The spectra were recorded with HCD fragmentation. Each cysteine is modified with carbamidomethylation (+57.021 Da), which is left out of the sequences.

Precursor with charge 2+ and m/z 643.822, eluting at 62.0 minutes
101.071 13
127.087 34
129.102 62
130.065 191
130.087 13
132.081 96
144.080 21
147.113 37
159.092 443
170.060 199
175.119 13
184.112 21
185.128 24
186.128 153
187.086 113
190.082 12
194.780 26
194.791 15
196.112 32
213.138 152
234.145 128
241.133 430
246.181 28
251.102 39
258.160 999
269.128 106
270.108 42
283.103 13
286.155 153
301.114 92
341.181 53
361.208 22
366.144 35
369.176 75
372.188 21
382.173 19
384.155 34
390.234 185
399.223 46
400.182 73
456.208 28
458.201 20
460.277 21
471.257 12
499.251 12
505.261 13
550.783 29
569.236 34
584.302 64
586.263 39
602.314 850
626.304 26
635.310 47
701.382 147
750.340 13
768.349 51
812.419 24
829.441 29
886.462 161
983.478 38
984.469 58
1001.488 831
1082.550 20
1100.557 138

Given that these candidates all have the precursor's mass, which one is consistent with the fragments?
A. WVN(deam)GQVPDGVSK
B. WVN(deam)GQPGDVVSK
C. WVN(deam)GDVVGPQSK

Answer: A
Matched fragment ions of the b and y series: 14 for A, 11 for B and 9 for C.

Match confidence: 99%
Fragment matches:
a2	258.16
y6	602.31
y10	1001.49
W immonium	159.09
y4	390.23
y9	886.46
b2	286.16
y7	701.38
y11	1100.56
y2	234.15
internal N(deam)GQ	301.11
internal VPDG	369.18
internal VN(deam)GQ	400.18
y6-H2O	584.30
y1-H2O	129.10
y10-NH3	984.47
prec-NH3(2+)	635.31
internal PDG	270.11
b5	586.26
y10-H2O	983.48
y1	147.11
b3-NH3	384.16
b5-NH3	569.24
y11(2+)	550.78
y8	829.44
internal PDGVS	456.21
y8-NH3	812.42
b4	458.20
y11-H2O	1082.55
y5	505.26
y1-NH3	130.09
Q immonium	101.07